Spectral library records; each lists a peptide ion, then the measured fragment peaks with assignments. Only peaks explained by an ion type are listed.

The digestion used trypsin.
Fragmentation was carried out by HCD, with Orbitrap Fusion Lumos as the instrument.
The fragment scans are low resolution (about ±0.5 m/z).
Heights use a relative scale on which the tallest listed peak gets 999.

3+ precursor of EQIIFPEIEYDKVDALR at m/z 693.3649
240.1 172 b_2-H2O
258.1 157 b_2
353.1 184 b_3-H2O
359.3 78 y_3
371.2 55 b_3
474.3 40 y_4
555.0 38 y_9 2+
573.3 44 y_5
611.5 143 y_10 2+
701.5 77 y_6
702.4 35 y_6 isotope
724.6 999 y_12 2+
798.2 456 y_13 2+
816.5 86 y_7
817.4 36 y_7 isotope
911.2 28 y_15 2+
979.6 122 y_8
980.6 70 y_8 isotope
1090.6 33 y_9-H2O
1108.7 153 y_9
1109.6 103 y_9 isotope
1221.7 104 y_10
1222.7 69 y_10 isotope
1350.8 56 y_11
1351.7 49 y_11 isotope
1447.8 149 y_12
1448.8 114 y_12 isotope
Certainty: 0.99

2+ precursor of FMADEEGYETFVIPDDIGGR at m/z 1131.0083
402.3 294 y_4
447.2 140 b_4-H2O
517.3 224 y_5
723.3 179 b_6
729.4 999 y_7
730.5 274 y_7 isotope
842.5 367 y_8
941.6 218 y_9
1088.6 236 y_10
1089.7 168 y_10 isotope
1189.8 256 y_11
1318.8 177 y_12
1319.7 112 y_12 isotope
1320.6 141 b_11
1538.9 290 y_14
1539.9 248 y_14 isotope
1667.8 113 y_15
Certainty: 0.99